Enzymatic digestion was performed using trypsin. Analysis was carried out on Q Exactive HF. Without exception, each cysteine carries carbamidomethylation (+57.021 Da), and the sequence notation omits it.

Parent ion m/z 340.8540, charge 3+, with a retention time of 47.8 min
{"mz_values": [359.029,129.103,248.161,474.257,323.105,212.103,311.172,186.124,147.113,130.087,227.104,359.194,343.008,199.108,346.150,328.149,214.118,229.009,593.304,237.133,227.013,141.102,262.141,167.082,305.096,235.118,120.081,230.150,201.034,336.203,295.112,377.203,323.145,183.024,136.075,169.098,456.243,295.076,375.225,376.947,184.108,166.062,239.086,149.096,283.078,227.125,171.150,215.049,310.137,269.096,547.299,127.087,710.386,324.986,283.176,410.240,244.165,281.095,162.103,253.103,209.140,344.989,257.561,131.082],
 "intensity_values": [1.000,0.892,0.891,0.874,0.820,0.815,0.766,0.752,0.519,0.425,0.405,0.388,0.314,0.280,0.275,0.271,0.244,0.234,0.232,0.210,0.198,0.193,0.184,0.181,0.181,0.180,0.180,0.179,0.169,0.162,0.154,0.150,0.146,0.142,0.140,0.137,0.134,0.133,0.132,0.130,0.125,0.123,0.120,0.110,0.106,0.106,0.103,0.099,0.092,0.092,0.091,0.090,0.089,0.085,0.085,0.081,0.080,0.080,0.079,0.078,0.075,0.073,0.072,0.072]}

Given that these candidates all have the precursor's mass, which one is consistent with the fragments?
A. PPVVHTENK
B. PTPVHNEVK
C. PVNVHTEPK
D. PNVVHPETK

Chosen: D (PNVVHPETK). A count of matched b and y ions gives 2 for A, 3 for B, 7 for C and 9 for D.

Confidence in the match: 99%
Fragment ions:
mz,ion
129.103,y1-H2O
130.087,y1-NH3
147.113,y1
184.108,a2
212.103,b2
230.150,y2-H2O
248.161,y2
283.176,a3
310.137,int(PET-H2O)
311.172,b3
328.149,int(PET)
336.203,int(VVH)
359.194,y3-H2O
377.203,y3
410.240,b4
456.243,y4-H2O
474.257,y4
547.299,b5
593.304,y5-H2O
710.386,y6